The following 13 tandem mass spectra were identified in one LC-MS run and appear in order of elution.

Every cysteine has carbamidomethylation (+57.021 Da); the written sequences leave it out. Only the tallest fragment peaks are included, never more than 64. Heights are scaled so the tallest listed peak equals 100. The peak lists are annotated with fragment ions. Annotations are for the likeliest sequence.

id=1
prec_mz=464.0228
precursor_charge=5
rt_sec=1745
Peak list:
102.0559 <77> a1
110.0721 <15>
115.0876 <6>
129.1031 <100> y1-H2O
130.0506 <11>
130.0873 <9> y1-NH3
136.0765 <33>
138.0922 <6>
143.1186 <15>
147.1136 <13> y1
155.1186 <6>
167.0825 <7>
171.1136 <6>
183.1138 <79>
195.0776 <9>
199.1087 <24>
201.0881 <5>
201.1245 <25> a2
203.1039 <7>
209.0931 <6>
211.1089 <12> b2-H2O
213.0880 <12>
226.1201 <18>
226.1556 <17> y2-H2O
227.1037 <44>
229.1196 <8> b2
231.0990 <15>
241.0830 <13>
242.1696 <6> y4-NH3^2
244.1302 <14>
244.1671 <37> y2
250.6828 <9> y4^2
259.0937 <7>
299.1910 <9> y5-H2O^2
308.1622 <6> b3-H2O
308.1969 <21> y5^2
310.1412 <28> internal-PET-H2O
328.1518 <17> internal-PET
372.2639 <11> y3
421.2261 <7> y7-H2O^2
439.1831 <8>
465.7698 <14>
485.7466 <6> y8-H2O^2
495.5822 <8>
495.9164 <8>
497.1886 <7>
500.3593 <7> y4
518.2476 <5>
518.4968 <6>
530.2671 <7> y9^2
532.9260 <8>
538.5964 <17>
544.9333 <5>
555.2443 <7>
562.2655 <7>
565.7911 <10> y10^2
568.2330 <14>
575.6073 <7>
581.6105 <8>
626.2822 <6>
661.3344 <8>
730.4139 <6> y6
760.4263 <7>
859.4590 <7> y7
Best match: EVPETEEEDKAAEEDDKKPK (99%)
Formula: C96H154N24O42; Intensity explained: 47%; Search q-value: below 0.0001; Stretches of unproven order: E1-V2, P3-K10, A12-E13

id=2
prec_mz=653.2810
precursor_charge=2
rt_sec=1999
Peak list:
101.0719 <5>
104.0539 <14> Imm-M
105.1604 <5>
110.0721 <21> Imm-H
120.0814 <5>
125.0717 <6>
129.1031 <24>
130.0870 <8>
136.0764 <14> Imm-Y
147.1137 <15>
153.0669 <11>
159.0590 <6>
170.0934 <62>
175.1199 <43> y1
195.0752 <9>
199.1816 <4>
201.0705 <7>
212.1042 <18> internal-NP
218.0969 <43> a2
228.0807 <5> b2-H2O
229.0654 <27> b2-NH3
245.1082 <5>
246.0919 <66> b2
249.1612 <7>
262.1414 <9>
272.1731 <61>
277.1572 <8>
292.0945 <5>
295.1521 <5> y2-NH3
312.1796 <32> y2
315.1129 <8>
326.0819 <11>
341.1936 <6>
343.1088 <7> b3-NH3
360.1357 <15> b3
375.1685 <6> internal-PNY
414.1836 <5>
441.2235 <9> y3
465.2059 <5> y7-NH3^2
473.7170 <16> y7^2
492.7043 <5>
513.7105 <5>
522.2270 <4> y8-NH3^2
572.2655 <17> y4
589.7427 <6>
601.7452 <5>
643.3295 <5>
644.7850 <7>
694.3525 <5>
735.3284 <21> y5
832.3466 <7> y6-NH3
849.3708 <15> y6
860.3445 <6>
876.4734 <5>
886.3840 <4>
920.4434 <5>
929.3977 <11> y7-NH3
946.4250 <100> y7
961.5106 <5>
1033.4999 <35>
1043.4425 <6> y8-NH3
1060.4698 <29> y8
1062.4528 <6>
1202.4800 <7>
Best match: NMNPNYMEHR (99%)
Formula: C53H80N18O17S2; Intensity explained: 58%; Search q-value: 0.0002; Stretches of unproven order: N1-M2

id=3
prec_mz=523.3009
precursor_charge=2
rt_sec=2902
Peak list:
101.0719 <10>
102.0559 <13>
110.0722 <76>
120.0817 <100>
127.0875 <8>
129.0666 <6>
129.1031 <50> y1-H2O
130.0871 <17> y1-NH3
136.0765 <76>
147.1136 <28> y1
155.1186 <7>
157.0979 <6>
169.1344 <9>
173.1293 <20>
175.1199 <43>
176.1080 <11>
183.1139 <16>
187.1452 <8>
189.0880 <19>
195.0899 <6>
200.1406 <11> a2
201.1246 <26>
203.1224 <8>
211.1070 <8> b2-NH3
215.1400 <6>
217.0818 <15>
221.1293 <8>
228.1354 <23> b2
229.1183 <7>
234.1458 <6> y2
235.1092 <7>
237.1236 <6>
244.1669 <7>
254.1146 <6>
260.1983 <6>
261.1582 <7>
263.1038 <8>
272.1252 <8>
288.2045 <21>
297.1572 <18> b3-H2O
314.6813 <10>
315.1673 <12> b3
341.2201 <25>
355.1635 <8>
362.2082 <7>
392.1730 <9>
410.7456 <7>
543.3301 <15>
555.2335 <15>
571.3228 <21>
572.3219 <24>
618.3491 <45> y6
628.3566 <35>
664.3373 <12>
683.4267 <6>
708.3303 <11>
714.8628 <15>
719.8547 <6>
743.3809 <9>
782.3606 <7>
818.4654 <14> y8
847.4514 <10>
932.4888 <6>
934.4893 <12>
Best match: LNSIPSSISK (99%)
Formula: C45H80N12O16; Intensity explained: 21%; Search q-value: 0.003; Stretches of unproven order: L1-N2, P5-I8

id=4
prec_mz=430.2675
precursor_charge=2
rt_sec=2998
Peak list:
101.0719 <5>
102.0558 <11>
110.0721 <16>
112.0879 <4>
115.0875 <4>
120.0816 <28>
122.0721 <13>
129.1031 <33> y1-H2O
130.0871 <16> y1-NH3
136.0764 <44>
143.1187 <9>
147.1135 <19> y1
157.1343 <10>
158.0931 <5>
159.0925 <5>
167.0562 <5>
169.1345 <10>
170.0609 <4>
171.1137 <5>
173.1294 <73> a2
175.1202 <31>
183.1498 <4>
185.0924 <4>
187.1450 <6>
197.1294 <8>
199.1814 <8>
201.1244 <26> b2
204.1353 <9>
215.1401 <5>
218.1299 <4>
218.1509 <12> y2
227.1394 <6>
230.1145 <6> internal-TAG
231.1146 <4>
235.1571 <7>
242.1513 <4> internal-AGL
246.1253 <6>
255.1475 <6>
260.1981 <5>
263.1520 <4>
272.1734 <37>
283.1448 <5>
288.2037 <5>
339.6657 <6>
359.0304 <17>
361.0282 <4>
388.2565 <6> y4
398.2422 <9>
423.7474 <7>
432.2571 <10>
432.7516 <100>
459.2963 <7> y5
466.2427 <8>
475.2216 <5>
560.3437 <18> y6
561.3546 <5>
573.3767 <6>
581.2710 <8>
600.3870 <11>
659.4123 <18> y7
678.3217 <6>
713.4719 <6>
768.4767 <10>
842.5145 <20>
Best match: SLVTAGLAK (99%)
Formula: C38H70N10O12; Intensity explained: 29%; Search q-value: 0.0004; Stretches of unproven order: S1-L2, G6-L7

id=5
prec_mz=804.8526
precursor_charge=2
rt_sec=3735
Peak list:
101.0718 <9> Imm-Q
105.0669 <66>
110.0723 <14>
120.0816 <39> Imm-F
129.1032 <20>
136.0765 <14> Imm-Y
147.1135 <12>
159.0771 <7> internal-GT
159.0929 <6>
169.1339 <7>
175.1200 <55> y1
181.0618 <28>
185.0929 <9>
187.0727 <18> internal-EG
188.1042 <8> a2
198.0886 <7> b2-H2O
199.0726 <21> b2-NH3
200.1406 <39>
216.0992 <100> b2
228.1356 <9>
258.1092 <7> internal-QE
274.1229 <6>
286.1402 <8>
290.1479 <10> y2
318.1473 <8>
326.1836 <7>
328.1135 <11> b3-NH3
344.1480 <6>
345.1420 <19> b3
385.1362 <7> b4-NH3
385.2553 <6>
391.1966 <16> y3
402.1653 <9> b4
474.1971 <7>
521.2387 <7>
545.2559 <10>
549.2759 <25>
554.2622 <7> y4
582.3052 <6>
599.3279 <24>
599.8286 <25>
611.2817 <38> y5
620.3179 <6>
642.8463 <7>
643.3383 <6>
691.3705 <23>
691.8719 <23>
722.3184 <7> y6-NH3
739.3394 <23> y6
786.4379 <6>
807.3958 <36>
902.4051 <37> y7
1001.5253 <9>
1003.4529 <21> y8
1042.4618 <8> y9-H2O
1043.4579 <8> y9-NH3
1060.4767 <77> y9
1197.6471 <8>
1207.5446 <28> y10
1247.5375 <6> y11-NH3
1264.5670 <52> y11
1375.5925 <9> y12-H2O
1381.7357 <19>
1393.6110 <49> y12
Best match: SQEGFGTYQGYTDR (99%)
Formula: C69H97N19O26; Intensity explained: 59%; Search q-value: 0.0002; Stretches of unproven order: S1-Q2

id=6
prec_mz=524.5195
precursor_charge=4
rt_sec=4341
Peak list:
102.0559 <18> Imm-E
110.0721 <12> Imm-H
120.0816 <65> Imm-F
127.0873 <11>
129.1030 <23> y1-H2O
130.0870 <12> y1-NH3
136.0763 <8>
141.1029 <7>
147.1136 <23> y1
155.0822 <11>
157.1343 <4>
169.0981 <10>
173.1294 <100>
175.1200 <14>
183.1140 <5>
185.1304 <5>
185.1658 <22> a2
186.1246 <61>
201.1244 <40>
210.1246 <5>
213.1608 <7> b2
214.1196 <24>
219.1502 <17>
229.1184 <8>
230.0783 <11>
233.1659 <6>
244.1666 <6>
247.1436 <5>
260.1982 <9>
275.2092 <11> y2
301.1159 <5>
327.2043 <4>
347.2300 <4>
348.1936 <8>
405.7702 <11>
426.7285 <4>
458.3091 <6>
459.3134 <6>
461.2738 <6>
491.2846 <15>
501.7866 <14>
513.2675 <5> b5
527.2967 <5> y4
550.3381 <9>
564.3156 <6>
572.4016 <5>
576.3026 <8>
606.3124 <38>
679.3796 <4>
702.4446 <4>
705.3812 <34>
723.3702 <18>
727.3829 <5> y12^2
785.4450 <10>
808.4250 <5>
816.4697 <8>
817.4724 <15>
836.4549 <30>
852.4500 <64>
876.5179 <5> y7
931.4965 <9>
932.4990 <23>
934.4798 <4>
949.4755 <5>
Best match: VIDNAETEEFAHLVHDKK (90%)
Formula: C92H143N25O31; Intensity explained: 22%; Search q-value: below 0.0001; Stretches of unproven order: V1-I2, D3-A5, T7-A11, H12-V14, H15-D16

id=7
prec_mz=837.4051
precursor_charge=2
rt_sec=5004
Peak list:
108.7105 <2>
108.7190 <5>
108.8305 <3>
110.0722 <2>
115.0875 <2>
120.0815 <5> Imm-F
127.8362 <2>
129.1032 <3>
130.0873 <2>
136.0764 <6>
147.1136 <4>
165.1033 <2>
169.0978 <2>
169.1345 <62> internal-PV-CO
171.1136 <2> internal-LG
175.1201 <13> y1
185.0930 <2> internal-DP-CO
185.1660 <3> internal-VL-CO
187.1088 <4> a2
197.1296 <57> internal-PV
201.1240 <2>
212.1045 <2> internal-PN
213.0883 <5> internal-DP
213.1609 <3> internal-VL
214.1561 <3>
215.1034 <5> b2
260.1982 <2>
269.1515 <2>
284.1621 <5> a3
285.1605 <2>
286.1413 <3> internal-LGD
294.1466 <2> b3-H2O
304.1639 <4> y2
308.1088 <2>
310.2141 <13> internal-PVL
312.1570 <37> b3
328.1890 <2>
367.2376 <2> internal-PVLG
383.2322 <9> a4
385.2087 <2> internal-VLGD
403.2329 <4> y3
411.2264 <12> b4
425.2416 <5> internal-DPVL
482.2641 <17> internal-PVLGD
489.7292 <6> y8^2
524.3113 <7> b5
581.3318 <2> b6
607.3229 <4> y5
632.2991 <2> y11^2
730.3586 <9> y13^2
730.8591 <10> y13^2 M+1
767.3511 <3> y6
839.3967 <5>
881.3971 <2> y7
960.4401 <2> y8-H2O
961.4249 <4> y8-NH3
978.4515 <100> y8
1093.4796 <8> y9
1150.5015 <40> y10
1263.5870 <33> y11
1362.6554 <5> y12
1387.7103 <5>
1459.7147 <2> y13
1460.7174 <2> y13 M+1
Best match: VDPVLGDPNCGFVER (99%)
Formula: C72H112N20O24S; Intensity explained: 90%; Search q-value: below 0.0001; Stretches of unproven order: V1-D2, G11-F12

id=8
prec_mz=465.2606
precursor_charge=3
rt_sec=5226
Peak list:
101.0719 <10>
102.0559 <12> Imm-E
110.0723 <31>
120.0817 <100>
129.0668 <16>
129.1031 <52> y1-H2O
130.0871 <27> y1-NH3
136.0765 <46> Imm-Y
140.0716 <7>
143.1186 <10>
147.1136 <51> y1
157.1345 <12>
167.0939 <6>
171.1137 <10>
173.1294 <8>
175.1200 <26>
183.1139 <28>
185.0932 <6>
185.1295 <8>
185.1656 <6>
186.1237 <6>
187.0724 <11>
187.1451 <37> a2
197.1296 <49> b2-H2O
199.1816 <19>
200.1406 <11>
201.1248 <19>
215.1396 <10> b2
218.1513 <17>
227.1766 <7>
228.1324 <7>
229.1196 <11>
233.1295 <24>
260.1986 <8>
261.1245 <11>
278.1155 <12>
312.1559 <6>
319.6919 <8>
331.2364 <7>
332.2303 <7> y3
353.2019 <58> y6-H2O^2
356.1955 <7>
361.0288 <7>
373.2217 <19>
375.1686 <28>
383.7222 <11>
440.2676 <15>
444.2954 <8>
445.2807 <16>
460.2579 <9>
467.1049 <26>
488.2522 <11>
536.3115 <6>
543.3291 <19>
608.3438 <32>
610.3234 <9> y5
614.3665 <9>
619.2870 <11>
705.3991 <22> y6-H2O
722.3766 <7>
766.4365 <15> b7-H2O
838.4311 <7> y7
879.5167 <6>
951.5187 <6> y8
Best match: TLEVLDIYDGKK (99%)
Formula: C63H104N14O21; Intensity explained: 36%; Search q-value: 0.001; Stretches of unproven order: T1-L2, E3-V4, D6-I7, Y8-D9, G10-K11

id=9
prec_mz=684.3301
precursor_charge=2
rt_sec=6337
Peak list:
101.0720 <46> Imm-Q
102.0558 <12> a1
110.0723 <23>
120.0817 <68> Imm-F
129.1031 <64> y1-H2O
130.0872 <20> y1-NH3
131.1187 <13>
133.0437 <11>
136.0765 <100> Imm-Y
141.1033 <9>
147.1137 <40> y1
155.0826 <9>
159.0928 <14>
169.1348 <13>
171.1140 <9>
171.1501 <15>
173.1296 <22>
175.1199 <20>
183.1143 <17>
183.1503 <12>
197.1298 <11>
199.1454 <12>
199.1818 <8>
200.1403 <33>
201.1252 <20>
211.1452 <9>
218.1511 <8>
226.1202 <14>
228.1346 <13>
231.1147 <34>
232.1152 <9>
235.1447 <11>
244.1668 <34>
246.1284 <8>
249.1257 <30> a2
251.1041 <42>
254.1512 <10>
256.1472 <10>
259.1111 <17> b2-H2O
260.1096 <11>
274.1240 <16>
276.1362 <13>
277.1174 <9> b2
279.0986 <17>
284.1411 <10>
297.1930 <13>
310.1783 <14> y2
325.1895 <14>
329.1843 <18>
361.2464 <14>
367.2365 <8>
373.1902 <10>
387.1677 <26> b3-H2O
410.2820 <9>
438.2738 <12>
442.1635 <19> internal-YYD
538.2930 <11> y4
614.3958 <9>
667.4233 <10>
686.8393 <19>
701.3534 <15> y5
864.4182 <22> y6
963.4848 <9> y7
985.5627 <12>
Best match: EFQVYYDLYK (99%)
Formula: C67H90N12O19; Intensity explained: 43%; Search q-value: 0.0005; Stretches of unproven order: E1-F2, D7-L8

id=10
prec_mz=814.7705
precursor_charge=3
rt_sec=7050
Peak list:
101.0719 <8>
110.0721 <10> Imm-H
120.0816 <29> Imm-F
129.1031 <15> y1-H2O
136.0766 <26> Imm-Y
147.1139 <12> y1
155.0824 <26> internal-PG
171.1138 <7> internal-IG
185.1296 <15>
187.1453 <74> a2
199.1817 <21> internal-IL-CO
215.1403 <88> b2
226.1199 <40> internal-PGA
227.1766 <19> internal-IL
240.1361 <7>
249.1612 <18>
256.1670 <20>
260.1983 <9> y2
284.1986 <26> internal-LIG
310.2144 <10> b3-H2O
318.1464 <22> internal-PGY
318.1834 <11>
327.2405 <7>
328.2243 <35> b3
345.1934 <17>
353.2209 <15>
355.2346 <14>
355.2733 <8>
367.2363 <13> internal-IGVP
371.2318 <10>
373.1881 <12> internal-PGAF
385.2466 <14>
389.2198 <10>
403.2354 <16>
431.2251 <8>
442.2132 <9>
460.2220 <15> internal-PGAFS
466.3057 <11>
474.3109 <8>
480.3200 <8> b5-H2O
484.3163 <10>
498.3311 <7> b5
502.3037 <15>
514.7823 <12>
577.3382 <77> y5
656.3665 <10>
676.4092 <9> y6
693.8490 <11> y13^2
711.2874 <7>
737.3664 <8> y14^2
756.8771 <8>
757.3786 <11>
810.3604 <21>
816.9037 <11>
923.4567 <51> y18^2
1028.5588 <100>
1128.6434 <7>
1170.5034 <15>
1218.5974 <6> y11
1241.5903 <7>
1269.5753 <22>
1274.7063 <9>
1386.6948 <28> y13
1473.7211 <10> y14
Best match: TILIGVPGAFSPACSASHVPGYIK (90%)
Formula: C112H176N28O31S; Intensity explained: 60%; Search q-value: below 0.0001; Stretches of unproven order: T1-I2, I4-G5, P7-F10, P12-A13, C14-H18, P20-Y22
Probable co-eluting peptide: ALAVFVPPPSLQAYR (2+), giving b2 at 185.1296 | b3 at 256.1670 | b4 at 355.2346 | b5 at 502.3037 | y9 at 1028.5588

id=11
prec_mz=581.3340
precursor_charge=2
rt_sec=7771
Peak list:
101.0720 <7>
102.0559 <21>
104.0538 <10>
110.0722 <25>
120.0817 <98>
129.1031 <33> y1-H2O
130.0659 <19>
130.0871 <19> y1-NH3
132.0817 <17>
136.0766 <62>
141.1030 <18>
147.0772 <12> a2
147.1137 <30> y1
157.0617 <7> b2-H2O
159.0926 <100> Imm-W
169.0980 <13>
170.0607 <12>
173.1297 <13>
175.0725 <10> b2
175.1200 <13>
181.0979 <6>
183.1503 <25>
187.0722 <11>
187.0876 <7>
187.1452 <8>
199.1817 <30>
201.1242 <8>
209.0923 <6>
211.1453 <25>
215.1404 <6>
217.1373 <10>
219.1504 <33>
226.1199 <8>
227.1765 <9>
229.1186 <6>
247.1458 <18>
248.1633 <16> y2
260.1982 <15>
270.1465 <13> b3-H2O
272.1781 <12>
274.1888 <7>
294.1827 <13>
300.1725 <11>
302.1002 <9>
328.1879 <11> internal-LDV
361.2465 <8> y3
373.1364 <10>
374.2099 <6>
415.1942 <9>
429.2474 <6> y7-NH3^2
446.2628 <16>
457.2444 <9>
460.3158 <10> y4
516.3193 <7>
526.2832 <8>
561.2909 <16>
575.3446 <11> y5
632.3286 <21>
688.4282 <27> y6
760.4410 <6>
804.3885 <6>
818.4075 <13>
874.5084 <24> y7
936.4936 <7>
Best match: SSLWLDVLTK (99%)
Formula: C54H88N12O16; Intensity explained: 31%; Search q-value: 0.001; Stretches of unproven order: none

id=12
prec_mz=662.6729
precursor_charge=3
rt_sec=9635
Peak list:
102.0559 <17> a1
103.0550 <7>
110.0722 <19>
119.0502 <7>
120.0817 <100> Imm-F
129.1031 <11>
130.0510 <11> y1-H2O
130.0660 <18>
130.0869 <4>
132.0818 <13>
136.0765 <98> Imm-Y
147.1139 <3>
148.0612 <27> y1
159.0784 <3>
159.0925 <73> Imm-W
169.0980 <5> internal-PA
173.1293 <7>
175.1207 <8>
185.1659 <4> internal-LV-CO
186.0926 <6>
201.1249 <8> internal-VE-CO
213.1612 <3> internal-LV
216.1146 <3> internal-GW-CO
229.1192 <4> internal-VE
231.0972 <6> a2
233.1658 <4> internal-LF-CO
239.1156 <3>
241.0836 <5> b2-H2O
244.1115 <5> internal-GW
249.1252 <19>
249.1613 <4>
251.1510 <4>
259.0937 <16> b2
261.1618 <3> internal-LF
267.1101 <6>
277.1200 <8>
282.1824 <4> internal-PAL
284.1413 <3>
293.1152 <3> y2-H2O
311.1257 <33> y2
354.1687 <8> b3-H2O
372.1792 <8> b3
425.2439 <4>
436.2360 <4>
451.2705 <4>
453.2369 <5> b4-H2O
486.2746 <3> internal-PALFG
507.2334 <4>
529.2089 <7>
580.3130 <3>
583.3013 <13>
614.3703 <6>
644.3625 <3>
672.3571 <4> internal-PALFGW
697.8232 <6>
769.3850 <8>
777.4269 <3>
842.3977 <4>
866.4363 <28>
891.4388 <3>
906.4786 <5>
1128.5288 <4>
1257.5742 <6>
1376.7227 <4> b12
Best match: EELVEYKPALFGWIYE (90%)
Formula: C97H136N18O27; Intensity explained: 63%; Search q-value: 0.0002; Stretches of unproven order: V4-G12, W13-I14

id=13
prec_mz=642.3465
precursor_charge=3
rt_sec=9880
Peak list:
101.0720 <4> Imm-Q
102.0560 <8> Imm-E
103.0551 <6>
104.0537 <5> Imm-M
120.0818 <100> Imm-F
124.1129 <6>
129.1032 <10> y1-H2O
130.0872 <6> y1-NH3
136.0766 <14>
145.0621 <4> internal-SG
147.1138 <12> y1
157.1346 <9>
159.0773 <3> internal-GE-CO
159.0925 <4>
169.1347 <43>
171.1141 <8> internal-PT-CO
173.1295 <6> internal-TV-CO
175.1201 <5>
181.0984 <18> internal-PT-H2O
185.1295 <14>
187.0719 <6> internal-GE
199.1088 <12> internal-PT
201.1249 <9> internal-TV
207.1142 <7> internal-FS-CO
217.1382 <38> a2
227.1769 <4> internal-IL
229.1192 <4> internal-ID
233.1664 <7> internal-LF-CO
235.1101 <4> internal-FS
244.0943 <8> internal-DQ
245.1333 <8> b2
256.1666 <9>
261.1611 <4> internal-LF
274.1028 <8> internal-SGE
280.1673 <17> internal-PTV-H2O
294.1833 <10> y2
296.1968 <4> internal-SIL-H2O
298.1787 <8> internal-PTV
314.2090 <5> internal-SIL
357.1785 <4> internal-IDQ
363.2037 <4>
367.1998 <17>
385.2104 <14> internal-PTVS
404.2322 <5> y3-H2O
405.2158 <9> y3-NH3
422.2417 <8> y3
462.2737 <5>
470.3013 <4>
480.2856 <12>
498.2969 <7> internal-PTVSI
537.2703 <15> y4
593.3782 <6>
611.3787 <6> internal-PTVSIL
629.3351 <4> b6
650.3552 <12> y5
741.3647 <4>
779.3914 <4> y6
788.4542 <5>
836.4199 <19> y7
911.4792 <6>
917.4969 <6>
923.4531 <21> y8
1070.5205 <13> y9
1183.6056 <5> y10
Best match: IMPTVSILFSGEIDQFK (99%)
Formula: C89H141N19O26S; Intensity explained: 73%; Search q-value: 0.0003; Stretches of unproven order: I1-M2, P3-S6

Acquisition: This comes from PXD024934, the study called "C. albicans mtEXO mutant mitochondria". The sample analysed here came from Candida albicans. Sample conditions: material: isolated mitochondria; extract: FASP trypsin digest. Proteins were proteolysed with trypsin. Instrument: LTQ Orbitrap Elite; fragmentation: HCD.